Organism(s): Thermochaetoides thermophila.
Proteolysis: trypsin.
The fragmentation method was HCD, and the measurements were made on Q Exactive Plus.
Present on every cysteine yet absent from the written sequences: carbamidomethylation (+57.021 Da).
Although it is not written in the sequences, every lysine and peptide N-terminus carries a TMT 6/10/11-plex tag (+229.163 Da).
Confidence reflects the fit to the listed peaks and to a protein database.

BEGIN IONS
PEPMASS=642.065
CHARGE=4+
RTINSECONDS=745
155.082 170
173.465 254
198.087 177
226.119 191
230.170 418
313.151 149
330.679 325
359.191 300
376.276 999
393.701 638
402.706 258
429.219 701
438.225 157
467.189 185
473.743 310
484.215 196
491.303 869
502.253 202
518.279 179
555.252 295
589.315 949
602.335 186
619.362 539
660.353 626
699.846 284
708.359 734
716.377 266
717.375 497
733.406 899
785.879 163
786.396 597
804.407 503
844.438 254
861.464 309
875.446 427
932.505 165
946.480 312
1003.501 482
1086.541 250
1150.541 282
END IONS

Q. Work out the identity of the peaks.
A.
ion	m/z
y1	376.276
y2	491.303
y3	619.362
y4	733.406
y5	861.464
y6	932.505
y12²⁺	708.359
b4	518.279
b5	589.315
b6	660.353
b7	717.375
b8	804.407
b9	875.446
b10	946.480
b11	1003.501
b12	1150.541
y3-NH3	602.335
y4-NH3	716.377
y5-NH3	844.438
y8-NH3	1086.541
y12-NH3²⁺	699.846
b8-H2O	786.396
internal-PG	155.082
internal-PGA	226.119
internal-PGAS	313.151
internal-PGASGN	484.215
whole tag	230.170

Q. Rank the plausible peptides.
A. GGSSAAGSAAGM[Oxidation]PGASGNAQNQDK
Estimated confidence: 99%

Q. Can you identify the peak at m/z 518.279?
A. The m/z 518.279 peak is b4, meaning the first 4 residues (GGSS), charge 1+.